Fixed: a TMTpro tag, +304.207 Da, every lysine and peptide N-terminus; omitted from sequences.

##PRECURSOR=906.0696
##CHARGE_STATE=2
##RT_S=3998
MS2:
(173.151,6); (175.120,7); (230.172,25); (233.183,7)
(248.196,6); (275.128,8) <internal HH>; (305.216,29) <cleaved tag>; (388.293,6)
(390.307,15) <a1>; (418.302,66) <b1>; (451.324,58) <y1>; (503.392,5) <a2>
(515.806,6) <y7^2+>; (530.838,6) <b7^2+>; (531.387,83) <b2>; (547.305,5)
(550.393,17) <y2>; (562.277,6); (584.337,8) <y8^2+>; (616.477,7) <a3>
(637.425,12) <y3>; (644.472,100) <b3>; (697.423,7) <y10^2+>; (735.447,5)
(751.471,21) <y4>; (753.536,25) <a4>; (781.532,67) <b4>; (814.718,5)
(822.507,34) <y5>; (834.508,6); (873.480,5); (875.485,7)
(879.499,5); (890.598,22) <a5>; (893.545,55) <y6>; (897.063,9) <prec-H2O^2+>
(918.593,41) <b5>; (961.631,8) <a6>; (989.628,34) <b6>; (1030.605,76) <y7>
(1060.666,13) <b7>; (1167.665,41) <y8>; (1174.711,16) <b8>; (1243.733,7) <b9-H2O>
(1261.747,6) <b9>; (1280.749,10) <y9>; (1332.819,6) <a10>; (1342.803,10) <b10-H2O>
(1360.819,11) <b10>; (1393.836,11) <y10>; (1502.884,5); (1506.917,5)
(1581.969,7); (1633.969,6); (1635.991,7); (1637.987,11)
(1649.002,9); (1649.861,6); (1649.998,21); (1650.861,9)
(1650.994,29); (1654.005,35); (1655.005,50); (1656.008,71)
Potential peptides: {"ILLHHAANSVK": 0.99}
Mods: only the fixed ones | Formula: C70[13C]14H141N19[15N]4O20 | Theoretical neutral mass: 1810.1074 Da | Mass error: +9.5 ppm | Bonds covered: 10 of 10 | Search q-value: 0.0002 | Organism: Mus musculus | Precursor neutral mass: 1810.125 Da | Residues the ladder does not order: none

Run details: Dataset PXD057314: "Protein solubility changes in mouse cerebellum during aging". Sample source (organism): Mus musculus. Cleaved with trypsin. Note that the data were acquired on Orbitrap Exploris 480 with HCD fragmentation.